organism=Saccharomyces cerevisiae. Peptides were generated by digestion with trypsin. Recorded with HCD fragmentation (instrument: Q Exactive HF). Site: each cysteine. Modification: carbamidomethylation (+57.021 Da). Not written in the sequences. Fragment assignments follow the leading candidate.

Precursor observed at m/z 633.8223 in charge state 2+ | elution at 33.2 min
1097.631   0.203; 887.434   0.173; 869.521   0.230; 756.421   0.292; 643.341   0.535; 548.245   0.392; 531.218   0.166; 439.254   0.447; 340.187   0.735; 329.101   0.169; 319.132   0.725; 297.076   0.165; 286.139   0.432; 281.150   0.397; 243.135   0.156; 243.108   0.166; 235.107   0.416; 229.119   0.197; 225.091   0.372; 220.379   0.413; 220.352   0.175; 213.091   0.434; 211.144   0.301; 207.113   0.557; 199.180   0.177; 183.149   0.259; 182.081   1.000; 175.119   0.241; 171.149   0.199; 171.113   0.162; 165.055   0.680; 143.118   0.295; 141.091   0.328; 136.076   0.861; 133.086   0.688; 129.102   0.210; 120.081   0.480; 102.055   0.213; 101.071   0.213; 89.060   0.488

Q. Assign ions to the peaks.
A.
182.081: y1 +Y
281.150: y2 +V
235.107: b2 +SF
548.245: b5 +ANQ
531.218: b5-NH3
207.113: a2
340.187: PLE internal
439.254: PLEV internal
101.071: imm(Q)
102.055: imm(E)
120.081: imm(F)
136.076: imm(Y)

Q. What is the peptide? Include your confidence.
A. SFANQPLEVVY
Probability correct: 99%
Could also be: none

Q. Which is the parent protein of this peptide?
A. Serine/arginine (SR)-type shuttling mRNA binding protein NPL3 (NPL3, Q01560), residues 182 to 192.

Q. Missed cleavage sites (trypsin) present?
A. None present.